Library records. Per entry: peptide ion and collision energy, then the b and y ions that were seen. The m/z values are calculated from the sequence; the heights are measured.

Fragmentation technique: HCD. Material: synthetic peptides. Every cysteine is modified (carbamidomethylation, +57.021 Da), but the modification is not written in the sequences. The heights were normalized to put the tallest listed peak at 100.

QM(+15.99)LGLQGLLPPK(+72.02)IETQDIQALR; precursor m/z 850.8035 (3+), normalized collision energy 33
(175.119,11.73) = y1,
(276.101,2.90) = b2,
(288.203,4.05) = y2,
(359.240,4.37) = y3,
(389.185,2.92) = b3,
(422.238,1.67) = y7(2+),
(446.207,3.23) = b4,
(487.299,6.32) = y4,
(559.291,4.33) = b5,
(600.383,13.34) = y5,
(687.349,2.62) = b6,
(715.410,7.37) = y6,
(742.409,19.15) = y12(2+),
(744.371,11.86) = b7,
(790.936,100.00) = y13(2+),
(843.468,5.00) = y7,
(857.455,9.20) = b8,
(944.516,14.44) = y8,
(970.539,8.42) = b9,
(1073.559,23.61) = y9,
(1186.643,21.59) = y10,
(1188.646,1.81) = b21(2+),
(1386.759,5.69) = y11,
(1483.812,16.20) = y12,
(1580.864,20.98) = y13

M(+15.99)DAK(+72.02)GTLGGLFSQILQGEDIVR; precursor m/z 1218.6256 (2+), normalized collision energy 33
(175.119,27.44) = y1,
(263.070,57.18) = b2,
(274.187,11.96) = y2,
(334.107,62.65) = b3,
(387.271,39.62) = y3,
(502.298,25.39) = y4,
(534.223,29.61) = b4,
(591.244,7.60) = b5,
(631.341,6.01) = y5,
(688.362,65.62) = y6,
(692.292,8.08) = b6,
(805.376,4.30) = b7,
(816.421,39.62) = y7,
(862.398,2.15) = b8,
(919.419,4.01) = b9,
(929.505,72.31) = y8,
(1032.503,3.96) = b10,
(1042.589,36.89) = y9,
(1170.648,20.06) = y10,
(1179.571,1.23) = b11,
(1257.680,64.21) = y11,
(1404.748,70.56) = y12,
(1517.832,18.84) = y13,
(1574.854,34.99) = y14,
(1631.875,100.00) = y15,
(1744.959,32.86) = y16,
(1846.007,11.33) = y17,
(1903.028,34.84) = y18

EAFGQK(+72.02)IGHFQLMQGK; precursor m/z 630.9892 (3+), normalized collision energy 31
(147.113,20.58) = y1,
(201.087,100.00) = b2,
(204.134,60.35) = y2,
(332.193,21.67) = y3,
(348.155,5.44) = b3,
(367.179,2.50) = b6(2+),
(463.233,21.50) = y4,
(494.755,5.19) = y8(2+),
(523.266,26.51) = y9(2+),
(576.317,80.96) = y5,
(579.808,47.41) = y10(2+),
(679.866,81.69) = y11(2+),
(704.376,23.80) = y6,
(743.895,7.54) = y12(2+),
(772.406,50.15) = y13(2+),
(845.940,36.94) = y14(2+),
(846.436,16.98) = b7,
(851.444,35.11) = y7,
(881.459,7.14) = y15(2+),
(903.457,2.41) = b8,
(988.503,21.33) = y8,
(1045.525,40.19) = y9,
(1158.609,10.74) = y10,
(1187.584,0.83) = b10,
(1358.725,3.43) = y11

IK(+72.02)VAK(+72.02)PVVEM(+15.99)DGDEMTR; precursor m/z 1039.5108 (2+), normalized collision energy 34
(175.119,24.87) = y1,
(276.167,3.37) = y2,
(314.207,100.00) = b2,
(407.207,5.84) = y3,
(413.276,44.60) = b3,
(484.313,20.81) = b4,
(536.250,23.96) = y4,
(684.429,8.90) = b5,
(697.800,4.66) = y12(2+),
(708.298,41.63) = y6,
(797.858,5.10) = y13(2+),
(823.325,7.23) = y7,
(970.360,6.62) = y8,
(1099.403,8.86) = y9,
(1198.471,8.68) = y10,
(1394.593,71.83) = y12,
(1594.709,6.40) = y13,
(1665.746,9.42) = y14

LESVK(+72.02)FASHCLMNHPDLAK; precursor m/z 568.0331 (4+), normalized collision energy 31
(147.113,99.07) = y1,
(218.150,22.02) = y2,
(243.134,100.00) = b2,
(272.160,16.38) = y5(2+),
(330.166,15.56) = b3,
(331.234,39.45) = y3,
(340.690,11.60) = y6(2+),
(397.711,6.72) = y7(2+),
(467.748,3.08) = b8(2+),
(543.314,74.71) = y5,
(616.292,5.13) = b10(2+),
(629.350,0.79) = b5,
(680.373,14.48) = y6,
(794.416,37.92) = y7,
(920.945,0.57) = y15(2+),
(925.456,7.35) = y8,
(969.945,9.42) = b16(2+),
(1038.540,4.54) = y9

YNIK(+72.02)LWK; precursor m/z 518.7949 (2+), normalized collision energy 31
(147.113,62.16) = y1,
(278.114,100.00) = b2,
(296.160,0.51) = b4(2+),
(323.700,1.48) = y4(2+),
(333.192,78.76) = y2,
(380.242,7.62) = y5(2+),
(391.198,17.74) = b3,
(437.263,1.21) = y6(2+),
(446.276,47.36) = y3,
(591.314,7.22) = b4,
(646.392,68.80) = y4,
(704.398,6.27) = b5,
(759.476,81.01) = y5,
(873.519,63.28) = y6,
(890.477,1.28) = b6

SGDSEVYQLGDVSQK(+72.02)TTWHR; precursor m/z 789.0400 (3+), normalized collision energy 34
(145.061,30.30) = b2,
(175.119,44.53) = y1,
(260.088,55.86) = b3,
(300.156,9.51) = y4(2+),
(312.178,37.87) = y2,
(347.120,18.03) = b4,
(450.738,2.91) = y6(2+),
(476.162,32.89) = b5,
(498.257,24.02) = y3,
(514.767,3.86) = y7(2+),
(558.283,14.03) = y8(2+),
(575.231,14.88) = b6,
(599.305,33.89) = y4,
(607.817,9.94) = y9(2+),
(665.331,5.47) = y10(2+),
(693.842,27.64) = y11(2+),
(700.353,50.73) = y5,
(738.294,2.14) = b7,
(750.384,34.59) = y12(2+),
(814.413,19.71) = y13(2+),
(866.353,4.48) = b8,
(895.945,36.11) = y14(2+),
(900.469,49.07) = y6,
(945.479,11.15) = y15(2+),
(979.437,2.96) = b9,
(1028.527,30.37) = y7,
(1053.516,5.14) = y17(2+),
(1115.559,100.00) = y8,
(1214.628,35.69) = y9,
(1329.655,17.38) = y10,
(1386.676,83.54) = y11,
(1499.760,45.73) = y12,
(1627.819,8.11) = y13

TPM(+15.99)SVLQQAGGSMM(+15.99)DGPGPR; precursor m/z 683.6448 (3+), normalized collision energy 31
(175.119,100.00) = y1,
(199.108,19.49) = b2,
(272.172,32.79) = y2,
(373.169,15.71) = y7(2+),
(426.246,17.30) = y4,
(433.175,3.67) = b4,
(482.205,9.92) = y9(2+),
(483.267,66.02) = y5,
(532.244,40.19) = b5,
(539.226,8.60) = y11(2+),
(574.745,26.15) = y12(2+),
(598.294,57.96) = y6,
(645.328,55.71) = b6,
(745.330,36.77) = y7,
(852.396,1.63) = y17(2+),
(876.370,13.23) = y8,
(901.445,4.11) = b8,
(963.402,18.46) = y9,
(972.482,9.14) = b9,
(1020.424,15.28) = y10,
(1077.445,69.68) = y11,
(1086.525,8.62) = b11,
(1148.482,26.90) = y12,
(1276.541,2.35) = y13

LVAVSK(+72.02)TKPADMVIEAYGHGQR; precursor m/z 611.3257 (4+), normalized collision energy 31
(175.119,24.37) = y1,
(213.160,100.00) = b2,
(249.133,13.16) = y4(2+),
(277.643,7.70) = y5(2+),
(284.197,39.43) = b3,
(359.175,19.03) = y6(2+),
(360.199,18.08) = y3,
(377.196,2.98) = y10(3+),
(383.265,2.87) = b4,
(394.694,11.07) = y7(2+),
(459.215,33.42) = y8(2+),
(459.219,33.42) = y12(3+),
(497.258,17.33) = y4,
(515.757,28.88) = y9(2+),
(534.327,0.62) = b10(2+),
(554.279,48.83) = y5,
(557.947,2.66) = y15(3+),
(630.811,3.72) = y11(2+),
(687.346,55.42) = y18(3+),
(688.325,3.65) = y12(2+),
(706.895,2.11) = b13(2+),
(717.343,50.93) = y6,
(720.369,10.35) = y19(3+),
(744.048,39.58) = y20(3+),
(772.370,39.38) = y14(2+),
(777.070,14.29) = y21(3+),
(788.380,39.97) = y7,
(836.417,24.52) = y15(2+),
(886.941,2.76) = y16(2+),
(917.422,54.69) = y8,
(986.999,11.44) = y17(2+),
(1030.506,69.19) = y9,
(1030.515,69.19) = y18(2+),
(1129.575,8.91) = y10,
(1134.588,1.79) = b21(2+),
(1313.713,3.90) = b12,
(1446.679,1.28) = y13,
(1543.732,5.14) = y14

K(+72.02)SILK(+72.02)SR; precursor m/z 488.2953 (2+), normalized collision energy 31
(175.119,48.00) = y1,
(262.151,28.39) = y2,
(288.155,47.12) = b2,
(344.721,4.64) = y5(2+),
(401.239,34.96) = b3,
(462.267,51.46) = y3,
(514.324,4.44) = b4,
(575.351,94.19) = y4,
(688.435,78.08) = y5,
(714.440,2.21) = b5,
(775.467,100.00) = y6

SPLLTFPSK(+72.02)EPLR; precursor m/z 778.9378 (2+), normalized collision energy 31
(175.119,32.06) = y1,
(185.092,20.28) = b2,
(288.203,0.34) = y2,
(298.176,68.36) = b3,
(385.256,12.63) = y3,
(411.260,15.81) = b4,
(449.753,6.95) = y7(2+),
(512.308,12.94) = b5,
(514.298,4.54) = y4,
(523.287,1.77) = y8(2+),
(659.376,2.33) = b6,
(714.414,2.24) = y5,
(735.422,1.03) = y12(2+),
(756.429,1.69) = b7,
(801.446,5.46) = y6,
(898.499,100.00) = y7,
(1045.568,42.85) = y8,
(1146.615,58.15) = y9,
(1372.783,5.70) = y11,
(1382.757,1.40) = b12